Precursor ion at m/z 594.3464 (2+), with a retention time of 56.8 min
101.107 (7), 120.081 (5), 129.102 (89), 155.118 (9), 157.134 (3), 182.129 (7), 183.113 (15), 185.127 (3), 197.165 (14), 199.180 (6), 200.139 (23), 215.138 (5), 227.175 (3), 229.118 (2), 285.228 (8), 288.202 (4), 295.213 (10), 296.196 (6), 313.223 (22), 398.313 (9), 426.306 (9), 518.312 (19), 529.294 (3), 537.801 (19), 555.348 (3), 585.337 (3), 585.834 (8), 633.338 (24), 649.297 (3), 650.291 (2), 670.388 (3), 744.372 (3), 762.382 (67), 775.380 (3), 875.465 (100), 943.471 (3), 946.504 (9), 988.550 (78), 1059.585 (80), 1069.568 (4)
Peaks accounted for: a1 at 101.107 | internal-AI-CO at 157.134 | b2-H2O at 182.129 | b2-NH3 at 183.113 | internal-AI at 185.127 | internal-IL-CO at 199.180 | b2 at 200.139 | internal-IL at 227.175 | a3 at 285.228 | y2 at 288.202 | b3-H2O at 295.213 | b3-NH3 at 296.196 | b3 at 313.223 | a4 at 398.313 | b4 at 426.306 | y4 at 518.312 | b5 at 555.348 | parent-H2O^2 at 585.337 | parent-NH3^2 at 585.834 | y5 at 633.338 | y6-H2O at 744.372 | y6 at 762.382 | y7 at 875.465 | y8 at 988.550 | y9 at 1059.585
Putative peptide: KAILEDMVRL, probability 0.99
Molecular formula: C52H94N14O15S | Theoretical neutral mass: 1186.6744 Da | Error: +3.3 ppm | Bond coverage: 7 of 9 | Stretches of unproven order: M7-V8, R9-L10

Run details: The analysed material came from Homo sapiens. Peptide fragmentation: HCD.